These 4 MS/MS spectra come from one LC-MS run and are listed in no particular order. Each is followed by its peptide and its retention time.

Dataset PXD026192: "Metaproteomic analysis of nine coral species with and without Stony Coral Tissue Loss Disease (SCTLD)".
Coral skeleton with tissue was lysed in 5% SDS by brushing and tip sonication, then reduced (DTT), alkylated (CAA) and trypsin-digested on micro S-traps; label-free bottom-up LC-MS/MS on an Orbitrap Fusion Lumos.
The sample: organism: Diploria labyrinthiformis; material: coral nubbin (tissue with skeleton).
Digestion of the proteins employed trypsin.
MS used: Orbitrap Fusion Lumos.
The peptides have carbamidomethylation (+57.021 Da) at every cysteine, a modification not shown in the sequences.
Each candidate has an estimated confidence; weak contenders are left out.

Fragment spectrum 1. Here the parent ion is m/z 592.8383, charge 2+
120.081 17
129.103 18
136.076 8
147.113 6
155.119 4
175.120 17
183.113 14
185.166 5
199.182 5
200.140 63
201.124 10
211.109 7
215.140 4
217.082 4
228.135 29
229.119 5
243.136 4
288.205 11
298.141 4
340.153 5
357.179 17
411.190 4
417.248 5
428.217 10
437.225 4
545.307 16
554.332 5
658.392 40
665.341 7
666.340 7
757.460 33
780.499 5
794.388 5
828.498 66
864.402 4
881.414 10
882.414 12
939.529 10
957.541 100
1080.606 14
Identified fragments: y1 = 175.120; a2 = 200.140; b2-NH3 = 211.109; int LE-CO = 215.140; b2 = 228.135; int LE = 243.136; y2 = 288.205; b3-NH3 = 340.153; b3 = 357.179; b4-NH3 = 411.190; y3 = 417.248; b4 = 428.217; y4 = 545.307; y5 = 658.392; y6 = 757.460; y7 = 828.498; y8-H2O = 939.529; y8 = 957.541
Call: NLEAVIQELR, very high, 99%
Recorded at 69.9 min

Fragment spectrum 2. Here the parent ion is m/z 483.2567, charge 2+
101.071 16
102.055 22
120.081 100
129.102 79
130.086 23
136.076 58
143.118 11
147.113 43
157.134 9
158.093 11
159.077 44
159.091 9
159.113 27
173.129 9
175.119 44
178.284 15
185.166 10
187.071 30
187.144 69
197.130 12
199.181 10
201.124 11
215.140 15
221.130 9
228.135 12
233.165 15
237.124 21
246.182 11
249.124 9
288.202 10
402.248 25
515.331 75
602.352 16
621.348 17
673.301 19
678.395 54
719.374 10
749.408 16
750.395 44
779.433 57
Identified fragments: Y immonium = 136.076; y1-NH3 = 158.093; a2 = 159.077; y1 = 175.119; b2 = 187.071; y2 = 288.202; y3 = 402.248; y4 = 515.331; y5 = 678.395; y6 = 779.433
Call: DATYLNLR, very high, 99%
Recorded at 41.9 min

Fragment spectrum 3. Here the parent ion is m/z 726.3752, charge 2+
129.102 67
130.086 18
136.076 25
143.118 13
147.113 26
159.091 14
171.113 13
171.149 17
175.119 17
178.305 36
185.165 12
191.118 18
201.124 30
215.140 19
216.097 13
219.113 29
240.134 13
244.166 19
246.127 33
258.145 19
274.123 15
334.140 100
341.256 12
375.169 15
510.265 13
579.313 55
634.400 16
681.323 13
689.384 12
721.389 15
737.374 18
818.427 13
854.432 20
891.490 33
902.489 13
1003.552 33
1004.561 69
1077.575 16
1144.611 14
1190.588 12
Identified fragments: y1-H2O = 129.102; y1-NH3 = 130.086; y1 = 147.113; W immonium = 159.091; int AAP = 240.134; a2 = 246.127; b2 = 274.123; b3 = 375.169; y5 = 579.313; y7 = 721.389; y9 = 891.490; y10 = 1077.575
Call: CLTWGLAAPSTFK, very high, 99%
Recorded at 64.2 min

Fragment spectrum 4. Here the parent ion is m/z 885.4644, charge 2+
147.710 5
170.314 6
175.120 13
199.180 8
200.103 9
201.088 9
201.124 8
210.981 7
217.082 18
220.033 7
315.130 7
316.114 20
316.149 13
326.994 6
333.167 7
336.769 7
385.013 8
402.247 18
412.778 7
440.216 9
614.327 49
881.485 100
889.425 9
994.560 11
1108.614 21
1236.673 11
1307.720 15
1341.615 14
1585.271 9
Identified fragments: y1 = 175.120; int AQ = 200.103; b2 = 217.082; b3 = 316.149; y3 = 402.247; int IPDN = 440.216; y5 = 614.327; y8 = 881.485; y9 = 994.560; y10 = 1108.614; y11 = 1236.673; y12 = 1307.720
Call: SEVFAQNLPGIPDNIR, very high, 99%
Recorded at 60.2 min